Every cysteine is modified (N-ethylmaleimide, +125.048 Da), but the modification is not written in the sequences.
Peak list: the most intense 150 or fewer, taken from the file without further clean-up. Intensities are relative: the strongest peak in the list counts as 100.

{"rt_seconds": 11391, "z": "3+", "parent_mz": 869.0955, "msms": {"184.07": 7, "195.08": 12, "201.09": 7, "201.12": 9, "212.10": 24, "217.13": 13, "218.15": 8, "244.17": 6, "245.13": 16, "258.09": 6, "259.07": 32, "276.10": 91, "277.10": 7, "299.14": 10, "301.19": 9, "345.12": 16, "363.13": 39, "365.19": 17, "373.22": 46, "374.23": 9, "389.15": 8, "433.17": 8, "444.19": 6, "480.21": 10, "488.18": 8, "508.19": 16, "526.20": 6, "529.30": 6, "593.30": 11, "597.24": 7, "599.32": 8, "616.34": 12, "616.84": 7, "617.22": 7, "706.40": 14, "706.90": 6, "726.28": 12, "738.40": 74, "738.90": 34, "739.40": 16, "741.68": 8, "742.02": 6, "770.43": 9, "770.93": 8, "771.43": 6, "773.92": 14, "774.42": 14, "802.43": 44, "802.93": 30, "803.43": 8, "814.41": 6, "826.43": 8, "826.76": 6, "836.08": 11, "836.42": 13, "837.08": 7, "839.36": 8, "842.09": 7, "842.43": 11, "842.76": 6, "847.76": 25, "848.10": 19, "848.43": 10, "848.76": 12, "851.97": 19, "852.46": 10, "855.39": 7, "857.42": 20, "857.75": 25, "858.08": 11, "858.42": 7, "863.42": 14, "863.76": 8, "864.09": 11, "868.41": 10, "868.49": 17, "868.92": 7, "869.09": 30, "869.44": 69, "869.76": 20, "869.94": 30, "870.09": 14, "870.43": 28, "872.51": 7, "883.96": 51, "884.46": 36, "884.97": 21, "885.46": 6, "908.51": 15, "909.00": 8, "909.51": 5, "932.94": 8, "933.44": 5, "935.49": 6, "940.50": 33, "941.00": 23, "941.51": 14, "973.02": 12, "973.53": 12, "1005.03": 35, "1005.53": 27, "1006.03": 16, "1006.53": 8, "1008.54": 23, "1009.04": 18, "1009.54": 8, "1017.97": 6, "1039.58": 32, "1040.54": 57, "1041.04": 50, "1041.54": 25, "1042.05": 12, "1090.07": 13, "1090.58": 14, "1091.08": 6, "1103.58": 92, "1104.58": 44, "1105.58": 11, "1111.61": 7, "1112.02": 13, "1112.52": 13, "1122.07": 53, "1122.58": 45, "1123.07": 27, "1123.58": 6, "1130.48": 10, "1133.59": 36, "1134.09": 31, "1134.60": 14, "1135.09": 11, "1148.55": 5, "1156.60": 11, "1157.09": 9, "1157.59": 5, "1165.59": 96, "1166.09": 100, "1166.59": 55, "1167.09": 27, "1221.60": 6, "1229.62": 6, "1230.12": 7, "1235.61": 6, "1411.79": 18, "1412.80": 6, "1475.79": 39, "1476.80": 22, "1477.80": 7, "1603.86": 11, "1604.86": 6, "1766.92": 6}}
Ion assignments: y2 +AK 218.15, y3 +M[Oxidation] 365.19, y4 +D 480.21, y5 +L 593.30, y8 +QTL 935.49, y10 +PA 1103.58, y11++ +K 616.34, y13 +PF 1475.79, y13++ 738.40, y14++ +A 773.92, y15 +G 1603.86, y15++ 802.43, y16 +Y 1766.92, y16++ 883.96, y17++ +L 940.50, y18++ +E 1005.03, y19++ +A 1040.54, y20++ +Y 1122.07, y21++ +S 1165.59, y22++ +Q 1229.62, b2 +M[Oxidation]Q 276.10, b3 +S 363.13, b4 +Y 526.20, b5 +A 597.24, b6 +E 726.28, b7 +L 839.36, b10 +YGA 1130.48, y2-NH3 201.12, y3-CH4SO 301.19, y5-CH4SO 529.30, y10-CH4SO 1039.58, y13-CH4SO 1411.79, y13-CH4SO++ 706.40, y15-CH4SO++ 770.43, y16-CH4SO++ 851.97, y17-CH4SO++ 908.51, y18-CH4SO++ 973.02, y19-CH4SO++ 1008.54, y20-CH4SO++ 1090.07, y21-CH4SO++ 1133.59, b2-CH4SO 212.10, b2-H2O 258.09, b2-NH3 259.07, b3-CH4SO 299.14, b3-H2O 345.12, b4-H2O 508.19, precursor-CH4SO+++ 847.76, precursor-NH3+++ 863.42, precursor+++ 869.09, int. AE 201.09, int. PF-CO 217.13, int. PF 245.13, int. PFK 373.22, b2 isotope 277.10, int. PFK isotope 374.23, y11++ isotope 616.84, y13-CH4SO++ isotope 706.90, y13++ isotope 738.90, y13++ 2nd isotope 739.40, y15-CH4SO++ isotope 770.93, y15-CH4SO++ 2nd isotope 771.43, y14++ isotope 774.42, y15++ isotope 802.93, y15++ 2nd isotope 803.43, precursor-CH4SO+++ isotope 848.10, precursor-CH4SO+++ 2nd isotope 848.43, precursor-CH4SO+++ 3rd isotope 848.76, y16-CH4SO++ isotope 852.46, precursor-NH3+++ isotope 863.76, precursor-NH3+++ 2nd isotope 864.09, precursor+++ isotope 869.44, y16++ isotope 884.46, y16++ 2nd isotope 884.97, y17-CH4SO++ isotope 909.00, y17-CH4SO++ 2nd isotope 909.51, y17++ isotope 941.00, y17++ 2nd isotope 941.51, y18-CH4SO++ isotope 973.53, y18++ isotope 1005.53, y18++ 2nd isotope 1006.03, y18++ 3rd isotope 1006.53, y19-CH4SO++ isotope 1009.04, y19-CH4SO++ 2nd isotope 1009.54, y19++ isotope 1041.04, y19++ 2nd isotope 1041.54, y19++ 3rd isotope 1042.05, y20-CH4SO++ isotope 1090.58, y20-CH4SO++ 2nd isotope 1091.08, y10 isotope 1104.58, y10 2nd isotope 1105.58, y20++ isotope 1122.58, y20++ 2nd isotope 1123.07, y20++ 3rd isotope 1123.58, y21-CH4SO++ isotope 1134.09, y21-CH4SO++ 2nd isotope 1134.60, y21-CH4SO++ 3rd isotope 1135.09, y21++ isotope 1166.09, y21++ 2nd isotope 1166.59, y21++ 3rd isotope 1167.09, y22++ isotope 1230.12, y13-CH4SO isotope 1412.80, y13 isotope 1476.80, y13 2nd isotope 1477.80, y15 isotope 1604.86
Candidate sequences:
1. M[Oxidation]QSYAELYGAPFKPAQTLLDM[Oxidation]AK, 0.99
Modified residues: oxidation on M1 and oxidation on M21
Molecular formula: C117H181N27O36S2
Calculated mass: 2604.2604 Da
Precursor mass error: +1.6 ppm
Matched intensity: 83%
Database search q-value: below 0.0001
From protein: Trifunctional enzyme subunit alpha, mitochondrial (Mtpalpha, Q9V397)
Protein positions: 746-768
Species: Drosophila melanogaster
Order taken from the database: P11-F12, P14-A15, Q16-L18, A22-K23

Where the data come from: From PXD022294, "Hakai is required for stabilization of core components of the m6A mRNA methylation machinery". The biological material was derived from Drosophila melanogaster. The sample: strain: S2R+; material: cells; genotype: control knockdown (lacZ dsRNA). Protease: trypsin. Setup: Q Exactive Plus, HCD.